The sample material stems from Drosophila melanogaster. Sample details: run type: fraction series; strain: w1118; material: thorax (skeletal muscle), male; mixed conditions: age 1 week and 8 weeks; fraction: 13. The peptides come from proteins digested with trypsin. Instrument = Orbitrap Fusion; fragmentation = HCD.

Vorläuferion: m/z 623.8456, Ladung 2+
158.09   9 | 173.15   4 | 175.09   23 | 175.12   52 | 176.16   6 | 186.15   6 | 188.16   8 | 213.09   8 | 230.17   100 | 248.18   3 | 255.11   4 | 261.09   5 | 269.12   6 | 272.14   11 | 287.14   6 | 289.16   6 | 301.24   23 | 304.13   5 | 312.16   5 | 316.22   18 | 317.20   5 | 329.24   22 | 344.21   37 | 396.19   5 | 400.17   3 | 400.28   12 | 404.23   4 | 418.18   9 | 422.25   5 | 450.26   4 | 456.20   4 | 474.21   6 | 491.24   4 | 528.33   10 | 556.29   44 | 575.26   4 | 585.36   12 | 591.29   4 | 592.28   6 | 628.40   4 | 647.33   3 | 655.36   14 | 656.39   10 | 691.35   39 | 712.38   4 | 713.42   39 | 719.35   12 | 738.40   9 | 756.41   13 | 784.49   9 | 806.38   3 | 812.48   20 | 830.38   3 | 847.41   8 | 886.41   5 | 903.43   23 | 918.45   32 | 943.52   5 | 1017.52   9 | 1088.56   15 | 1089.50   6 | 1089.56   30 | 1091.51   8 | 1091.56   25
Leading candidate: (tmt)-VAQGAGVMER, probability 0.99
Elemental formula: C49[13C]4H92N15[15N]O16S | Mass error: +5.1 ppm | Matched intensity: 47% | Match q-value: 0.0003 | Protein: Signal recognition particle 54 kDa protein (Srp54k, Q8T3P8) | Position in protein: 406-415 | Organism: Drosophila melanogaster | Precursor neutral mass: 1245.677 Da | Order not fixed by the main ion series: none
Peaks accounted for:
175.12	y1
591.29	y5
719.35	y7
847.41	y8
918.45	y9
329.24	b1
400.28	b2
528.33	b3
585.36	b4
656.39	b5
713.42	b6
812.48	b7
943.52	b8
158.09	y1-NH3
287.14	y2-NH3
418.18	y3-NH3
830.38	y8-NH3
301.24	a1
628.40	a5
784.49	a7
230.17	intact tag